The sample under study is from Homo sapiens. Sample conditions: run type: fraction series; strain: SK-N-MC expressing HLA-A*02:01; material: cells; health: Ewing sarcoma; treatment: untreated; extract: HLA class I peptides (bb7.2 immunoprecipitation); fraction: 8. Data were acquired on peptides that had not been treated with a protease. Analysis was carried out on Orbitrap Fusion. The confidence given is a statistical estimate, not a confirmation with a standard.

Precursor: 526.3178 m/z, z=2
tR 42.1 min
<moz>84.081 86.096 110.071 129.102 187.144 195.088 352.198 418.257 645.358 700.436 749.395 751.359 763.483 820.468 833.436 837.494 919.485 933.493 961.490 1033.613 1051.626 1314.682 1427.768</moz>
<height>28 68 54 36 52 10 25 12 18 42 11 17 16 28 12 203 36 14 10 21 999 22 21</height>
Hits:
1. TLHGKILNGV (probable)
Mods: none
Calculated monoisotopic mass: 1050.6186 Da
Precursor mass error: +2.3 ppm
Share of listed intensity explained: 86%
Cleavages seen: 3 of 9
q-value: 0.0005
Protein: RNA-binding protein 45 (RBM45, Q8IUH3)
Species: Homo sapiens
Observed mass: 1050.621 Da
Order taken from the database: T1-L2, G4-L7, N8-V10
Labelled peaks:
- y7, 700.436
- y8 +H, 837.494
- b3 +TLH, 352.198
- b7, 763.483
- y8-NH3, 820.468
- a2, 187.144
- p, 1051.626
- immonium K-NH3, 84.081
- immonium L/I, 86.096
- immonium H, 110.071